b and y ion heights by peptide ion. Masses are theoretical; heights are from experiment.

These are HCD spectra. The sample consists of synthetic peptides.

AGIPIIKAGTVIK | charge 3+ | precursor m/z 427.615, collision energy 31
129.066;52 b2
147.113;166 y1
242.150;35 b3
260.197;95 y2
339.203;6 b4
347.237;236 b7(2+)
358.737;51 y7(2+)
415.279;90 y8(2+)
460.313;8 y4
471.821;111 y9(2+)
517.334;93 y5
520.347;1000 y10(2+)
576.889;41 y11(2+)
588.372;253 y6
605.400;38 y12(2+)
716.466;315 y7
829.551;462 y8
942.635;82 y9
1039.687;61 y10

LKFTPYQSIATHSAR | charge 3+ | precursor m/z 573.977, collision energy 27
242.186;200 b2
286.151;19 y5(2+)
321.670;32 y6(2+)
333.188;61 y3
389.255;99 b3
439.742;15 b7(2+)
470.247;87 y4
485.757;19 y9(2+)
490.302;58 b4
539.800;118 b9(2+)
567.289;28 y10(2+)
571.295;125 y5
615.815;1000 y11(2+)
642.332;257 y6
666.339;407 y12(2+)
739.873;782 y13(2+)
755.416;65 y7
803.920;54 y14(2+)
842.448;167 y8
965.509;29 b8
970.506;90 y9
1230.623;79 y11

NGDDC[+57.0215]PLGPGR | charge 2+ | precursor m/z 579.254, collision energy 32
172.072;159 b2
175.119;149 y1
287.099;106 b3
298.679;79 y6(2+)
329.193;191 y3
378.695;73 y7(2+)
386.215;512 y4
402.126;171 b4
499.299;146 y5
596.352;1000 y6
756.382;260 y7
871.409;212 y8
986.436;165 y9

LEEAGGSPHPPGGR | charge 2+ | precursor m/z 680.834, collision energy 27
175.119;23 y1
243.134;167 b2
289.162;27 y3
359.193;31 y7(2+)
372.177;89 b3
386.215;127 y4
431.220;15 y9(2+)
443.214;35 b4
459.731;67 y10(2+)
483.267;1000 y5
495.249;185 y11(2+)
500.235;19 b5
557.257;19 b6
559.771;334 y12(2+)
620.326;49 y6
624.292;137 y13(2+)
644.289;85 b7
717.379;325 y7
741.341;24 b8
804.411;58 y8
861.433;80 y9
878.400;646 b9
918.454;200 y10
975.453;56 b10
989.491;123 y11
1118.534;117 y12

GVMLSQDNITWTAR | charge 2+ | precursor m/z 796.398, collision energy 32
157.097;118 b2
175.119;110 y1
246.156;99 y2
288.138;567 b3
347.204;219 y3
401.222;52 b4
488.254;38 b5
533.283;225 y4
596.291;22 y10(2+)
634.331;462 y5
652.833;10 y11(2+)
731.339;19 b7
747.415;124 y6
845.382;12 b8
861.458;312 y7
958.466;24 b9
976.485;415 y8
1059.514;10 b10
1104.543;359 y9
1191.575;1000 y10
1304.659;241 y11
1435.700;77 y12

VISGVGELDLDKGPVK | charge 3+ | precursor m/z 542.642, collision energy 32
147.113;127 y1
213.160;319 b2
300.192;25 b3
343.234;37 y3
357.213;21 b4
378.734;8 y7(2+)
400.255;134 y4
492.790;54 y9(2+)
528.350;164 y5
557.311;30 y10(2+)
585.822;338 y11(2+)
635.356;154 y12(2+)
643.377;95 y6
663.867;174 y13(2+)
707.383;1000 y14(2+)
755.430;16 b8
756.461;109 y7
763.925;81 y15(2+)
871.488;242 y8
984.572;204 y9
1113.615;62 y10
1170.636;219 y11
1269.705;10 y12

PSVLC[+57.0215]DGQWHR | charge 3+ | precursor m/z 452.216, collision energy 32
156.593;43 y2(2+)
175.119;661 y1
185.092;414 b2
249.632;109 y3(2+)
284.160;421 b3
312.178;580 y2
342.172;175 y5(2+)
397.245;312 b4
399.686;74 y6(2+)
479.701;467 y7(2+)
498.257;956 y3
536.243;546 y8(2+)
557.275;23 b5
585.777;37 y9(2+)
626.316;230 y4
629.293;159 y10(2+)
672.302;83 b6
683.337;710 y5
798.364;782 y6
958.395;1000 y7
1071.479;409 y8

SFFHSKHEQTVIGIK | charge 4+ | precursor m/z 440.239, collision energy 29
147.113;951 y1
215.655;54 y4(2+)
235.108;266 b2
260.197;148 y2
317.218;774 y3
410.528;68 b10(3+)
430.302;1000 y4
459.593;351 y12(3+)
508.616;835 y13(3+)
512.793;75 y9(2+)
529.371;115 y5
557.639;355 y14(3+)
564.765;86 b9(2+)
615.289;625 b10(2+)
620.356;280 y11(2+)
630.419;109 y6
664.823;304 b11(2+)
688.886;196 y12(2+)
734.362;57 b6
758.477;73 y7

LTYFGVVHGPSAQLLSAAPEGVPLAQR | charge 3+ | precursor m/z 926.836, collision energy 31
175.119;38 y1
215.139;56 b2
292.679;14 y5(2+)
303.178;20 y2
374.215;24 y3
378.202;27 b3
483.772;226 y9(2+)
487.299;8 y4
519.291;31 y10(2+)
525.271;25 b4
536.285;5 b10(2+)
579.801;6 b11(2+)
582.292;11 b5
584.352;375 y5
598.325;5 y12(2+)
615.319;14 b12(2+)
679.349;162 b13(2+)
681.361;19 b6
683.420;21 y6
735.891;95 b14(2+)
740.441;159 y7
780.429;11 b7
792.433;25 b15(2+)
835.949;20 b16(2+)
869.484;57 y8
871.467;12 b17(2+)
906.986;9 b18(2+)
917.488;31 b8
931.510;5 y19(2+)
966.537;1000 y9
974.509;18 b9
1000.040;5 y20(2+)
1037.574;159 y10
1048.544;5 b21(2+)
1108.611;69 y11
1127.619;7 y23(2+)
1146.605;8 b23(2+)
1158.594;8 b11
1195.643;128 y12
1201.153;7 y24(2+)
1229.631;27 b12
1308.727;33 y13
1357.690;65 b13
1470.774;45 b14
1583.858;16 b15
1670.890;4 b16
1741.927;14 b17
1812.964;26 b18

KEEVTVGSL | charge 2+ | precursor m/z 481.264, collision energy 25
132.102;1000 y1
219.134;698 y2
258.145;477 b2
276.155;443 y3
294.155;8 b5(2+)
343.690;44 b6(2+)
372.200;182 b7(2+)
375.224;139 y4
387.187;74 b3
415.716;146 b8(2+)
476.271;165 y5
486.256;302 b4
575.340;33 y6
587.304;366 b5
686.372;869 b6
704.383;11 y7
743.393;732 b7
830.425;881 b8

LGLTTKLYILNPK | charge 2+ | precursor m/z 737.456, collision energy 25
147.113;141 y1
244.166;1000 y2
284.197;97 b3
358.208;390 y3
385.245;108 b4
471.293;148 y4
486.292;86 b5
545.337;38 y9(2+)
584.377;166 y5
595.861;350 y10(2+)
614.387;144 b6
615.876;24 b11(2+)
652.403;99 y11(2+)
680.914;263 y12(2+)
727.471;282 b7
747.440;428 y6
860.524;465 y7
890.535;152 b8
988.619;210 y8
1003.619;168 b9
1089.667;229 y9
1116.703;332 b10
1190.714;125 y10
1230.746;467 b11

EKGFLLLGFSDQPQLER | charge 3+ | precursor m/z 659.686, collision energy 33
175.119;176 y1
258.145;46 b2
273.156;30 y4(2+)
304.162;67 y2
321.682;230 y5(2+)
417.246;91 y3
545.304;99 y4
575.319;78 b5
642.357;1000 y5
688.403;124 b6
770.416;187 y6
801.487;57 b7
858.508;128 b8
885.442;164 y7
972.474;185 y8
1005.577;35 b9
1176.564;134 y10

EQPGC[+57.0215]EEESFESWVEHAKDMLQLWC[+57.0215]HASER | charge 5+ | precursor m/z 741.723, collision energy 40
175.119;782 y1
258.108;441 b2
300.148;357 y5(2+)
304.162;124 y2
380.164;197 y6(2+)
391.194;427 y3
412.183;96 b4
462.231;761 y4
473.203;231 y7(2+)
529.745;79 y8(2+)
599.290;863 y5
650.317;154 y10(2+)
701.256;80 b6
759.320;1000 y6
837.398;169 y13(2+)
872.917;141 y14(2+)
941.446;161 y15(2+)
945.400;962 y7
1058.484;445 y8
1186.542;305 y9
1299.626;127 y10
1430.667;128 y11
1545.694;96 y12

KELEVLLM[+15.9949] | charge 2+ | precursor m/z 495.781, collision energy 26
166.053;1000 y1
258.145;18 b2
279.137;494 y2
356.716;13 b6(2+)
371.229;66 b3
392.221;162 y3
413.258;18 b7(2+)
491.290;43 y4
500.271;69 b4
599.340;242 b5
620.332;15 y5
712.424;525 b6
733.416;8 y6
825.508;771 b7